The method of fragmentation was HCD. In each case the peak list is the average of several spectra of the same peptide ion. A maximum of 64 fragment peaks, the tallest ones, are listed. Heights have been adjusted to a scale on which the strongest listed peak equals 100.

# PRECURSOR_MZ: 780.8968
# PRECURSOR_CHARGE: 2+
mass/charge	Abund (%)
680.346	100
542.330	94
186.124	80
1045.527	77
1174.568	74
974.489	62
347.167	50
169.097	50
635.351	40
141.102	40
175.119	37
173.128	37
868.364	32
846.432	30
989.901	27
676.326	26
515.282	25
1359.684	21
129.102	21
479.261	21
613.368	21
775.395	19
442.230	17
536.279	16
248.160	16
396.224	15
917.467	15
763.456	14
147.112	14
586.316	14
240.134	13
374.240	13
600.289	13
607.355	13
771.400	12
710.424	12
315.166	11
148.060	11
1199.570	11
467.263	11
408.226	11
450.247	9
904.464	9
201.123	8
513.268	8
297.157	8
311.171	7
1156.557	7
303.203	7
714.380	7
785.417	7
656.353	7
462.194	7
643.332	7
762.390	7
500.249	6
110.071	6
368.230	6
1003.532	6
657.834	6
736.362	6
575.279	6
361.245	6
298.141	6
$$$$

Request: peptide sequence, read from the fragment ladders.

Given a precursor m/z of 780.8968 and a charge of 2+, the neutral mass equals 1559.779 Da.

y ions read from the C-terminal end; the starting point is water plus a proton (19.018):
y1 175.119: +156.101 = R
y3 347.167: +172.048 = tentatively D + G, order unknown
y4 462.194: +115.027 = D
y5 575.279: +113.085 = L/I
y6 676.326: +101.047 = T
y7 775.395: +99.069 = V
y8 846.432: +71.037 = A
y9 917.467: +71.035 = A
y10 974.489: +57.022 = G
y11 1045.527: +71.038 = A
y12 1174.568: +129.041 = E
MH+ exceeds the last y ion by 386.22, corresponding to unidentified residues

So far the sequence reads [386.22 Da]EAGAAVTLD[172.048 Da]R, with masses in place of the unread parts. Any L could be I.

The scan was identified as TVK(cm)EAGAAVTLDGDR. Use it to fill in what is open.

TVK(cm) weighs 386.217, for the gap of 386.22.
GD weighs 172.048, for the gap of 172.048.
Peptide mass: 1559.779 Da (calculated).

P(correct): 99%
Assignments: 1045.527 = y11, 1174.568 = y12, 974.489 = y10, 347.167 = y3, 175.119 = y1, 173.128 = a2, 846.432 = y8, 676.326 = y6, 775.395 = y7, 917.467 = y9, 201.123 = b2, 1156.557 = y12-H2O, 462.194 = y4, 575.279 = y5